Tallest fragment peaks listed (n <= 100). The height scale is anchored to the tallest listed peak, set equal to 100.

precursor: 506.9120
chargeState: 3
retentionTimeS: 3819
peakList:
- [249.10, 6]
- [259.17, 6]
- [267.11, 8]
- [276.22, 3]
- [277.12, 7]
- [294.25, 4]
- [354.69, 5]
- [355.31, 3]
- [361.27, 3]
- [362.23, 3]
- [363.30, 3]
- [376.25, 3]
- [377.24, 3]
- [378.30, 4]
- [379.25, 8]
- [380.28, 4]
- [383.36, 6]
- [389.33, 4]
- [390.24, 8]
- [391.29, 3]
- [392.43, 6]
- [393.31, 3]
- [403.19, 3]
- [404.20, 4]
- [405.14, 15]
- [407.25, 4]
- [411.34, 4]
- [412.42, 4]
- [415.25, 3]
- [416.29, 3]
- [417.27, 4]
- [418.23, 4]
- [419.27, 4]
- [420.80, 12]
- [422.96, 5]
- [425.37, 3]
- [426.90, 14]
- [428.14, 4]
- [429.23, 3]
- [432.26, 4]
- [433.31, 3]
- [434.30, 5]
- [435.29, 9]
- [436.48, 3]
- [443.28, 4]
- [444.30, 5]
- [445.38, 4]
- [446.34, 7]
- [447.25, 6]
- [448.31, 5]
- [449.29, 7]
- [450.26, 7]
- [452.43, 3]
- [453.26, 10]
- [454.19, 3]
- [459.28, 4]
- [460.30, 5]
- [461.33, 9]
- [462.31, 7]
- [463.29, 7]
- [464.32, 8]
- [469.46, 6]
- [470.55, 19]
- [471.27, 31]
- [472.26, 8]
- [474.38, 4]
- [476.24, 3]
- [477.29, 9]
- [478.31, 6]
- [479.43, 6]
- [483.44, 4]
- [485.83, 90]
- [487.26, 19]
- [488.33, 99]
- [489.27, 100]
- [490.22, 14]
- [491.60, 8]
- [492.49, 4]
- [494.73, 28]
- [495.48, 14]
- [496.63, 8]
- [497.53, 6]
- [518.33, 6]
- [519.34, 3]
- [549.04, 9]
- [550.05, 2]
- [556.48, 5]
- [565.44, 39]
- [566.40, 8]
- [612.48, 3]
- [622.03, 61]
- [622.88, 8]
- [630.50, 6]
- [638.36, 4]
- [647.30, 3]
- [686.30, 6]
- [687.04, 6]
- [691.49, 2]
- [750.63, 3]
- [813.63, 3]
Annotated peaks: -
Best candidate: no confident match
Precursor neutral mass: 1517.714 Da

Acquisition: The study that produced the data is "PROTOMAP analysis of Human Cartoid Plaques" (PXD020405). Organism: Homo sapiens. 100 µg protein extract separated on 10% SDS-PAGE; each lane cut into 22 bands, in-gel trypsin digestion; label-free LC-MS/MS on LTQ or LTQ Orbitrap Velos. The sample: material: carotid atherosclerotic plaque tissue; clinical group: carotid atherosclerosis; method: SDS-PAGE in-gel tryptic digest, label-free LC-MS/MS; fraction: gel band 17. Enzyme used for proteolysis: trypsin. Fragmented by CID. Expect fragment mass errors of up to 0.5 m/z.